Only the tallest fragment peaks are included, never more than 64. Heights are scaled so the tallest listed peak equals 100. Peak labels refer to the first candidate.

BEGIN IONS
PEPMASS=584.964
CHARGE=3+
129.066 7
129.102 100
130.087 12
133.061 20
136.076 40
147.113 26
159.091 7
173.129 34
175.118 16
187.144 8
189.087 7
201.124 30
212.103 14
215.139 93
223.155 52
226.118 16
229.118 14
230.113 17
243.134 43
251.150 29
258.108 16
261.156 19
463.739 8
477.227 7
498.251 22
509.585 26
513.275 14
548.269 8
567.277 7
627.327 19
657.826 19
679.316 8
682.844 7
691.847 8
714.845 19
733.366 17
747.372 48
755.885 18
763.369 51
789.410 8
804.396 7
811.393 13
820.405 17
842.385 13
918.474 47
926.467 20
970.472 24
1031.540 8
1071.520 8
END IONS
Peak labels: 215.139 is a2+, 747.372 is y13-NH3++, 243.134 is b2+, 133.061 is y1+, 926.467 is y8+, 261.156 is y2+, 627.327 is y11++, 755.885 is y13++, 230.113 is y4-H2O++, 820.405 is y14++, 513.275 is y9++, 811.393 is y14-H2O++, 463.739 is y8++, 548.269 is y5+, 691.847 is y12++, 789.410 is y7+, 477.227 is y4+, 682.844 is y12-H2O++
Match: LEQEEVVHLQATDKN
Match confidence: 99%
Alternative assignments: n/a
Mods: none
Theoretical neutral mass: 1751.8690 Da
Share of listed intensity explained: 36%
Bond coverage: 11 of 14
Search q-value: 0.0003
Neutral mass: 1751.870 Da

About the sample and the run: Sample from Mus musculus. Sample details: material: brain. Digestion of the proteins employed trypsin. For these measurements the instrument was Q Exactive.